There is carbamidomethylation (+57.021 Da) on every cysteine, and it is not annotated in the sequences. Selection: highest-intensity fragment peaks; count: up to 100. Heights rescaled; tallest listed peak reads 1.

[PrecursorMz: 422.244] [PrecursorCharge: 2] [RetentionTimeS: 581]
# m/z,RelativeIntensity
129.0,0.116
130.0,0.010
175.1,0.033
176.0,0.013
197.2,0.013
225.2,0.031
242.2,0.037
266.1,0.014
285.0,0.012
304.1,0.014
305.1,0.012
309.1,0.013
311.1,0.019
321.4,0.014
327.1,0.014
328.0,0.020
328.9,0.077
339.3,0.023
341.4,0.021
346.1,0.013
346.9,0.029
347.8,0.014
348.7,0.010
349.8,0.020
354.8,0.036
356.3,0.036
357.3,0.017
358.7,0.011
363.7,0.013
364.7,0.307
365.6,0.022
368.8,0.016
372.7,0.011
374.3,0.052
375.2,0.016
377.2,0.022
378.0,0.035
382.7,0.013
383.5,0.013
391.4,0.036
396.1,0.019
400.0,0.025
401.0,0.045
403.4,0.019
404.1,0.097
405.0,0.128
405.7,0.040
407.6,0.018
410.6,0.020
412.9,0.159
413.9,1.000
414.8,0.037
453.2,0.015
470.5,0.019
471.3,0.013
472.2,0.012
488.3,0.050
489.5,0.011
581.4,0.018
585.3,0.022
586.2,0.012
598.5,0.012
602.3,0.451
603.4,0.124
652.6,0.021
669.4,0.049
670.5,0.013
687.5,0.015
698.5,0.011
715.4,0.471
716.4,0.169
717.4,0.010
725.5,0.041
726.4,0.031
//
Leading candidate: KLNNQAR [0.99]
Modifications: none
Molecular formula: C34H62N14O11
Share of listed intensity explained: 35%
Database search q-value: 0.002
Order not shown by the fragments: Q5-A6
Explained peaks: 175.1: y1 +R, 374.3: y3 +QA, 488.3: y4 +N, 602.3: y5 +N, 715.4: y6 +L, 242.2: b2 +KL, 669.4: b6, 585.3: y5-NH3, 225.2: b2-NH3, 339.3: b3-NH3, 375.2: y3 isotope, 489.5: y4 isotope, 603.4: y5 isotope, 670.5: b6 isotope, 716.4: y6 isotope

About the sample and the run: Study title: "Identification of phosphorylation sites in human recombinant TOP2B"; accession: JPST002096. The sample was prepared from Homo sapiens. Sample conditions: strain: HEK293 (protein source); material: recombinant deubiquitinated TOP2B protein, gel band; treatment: ERK2 kinase; method: nano C18 LC-MS/MS, LTQ-Orbitrap Velos Pro, CID top-10. The proteins had been digested by trypsin. The fragments were produced by CID. Fragments were measured at unit resolution, so match them within 0.5 m/z.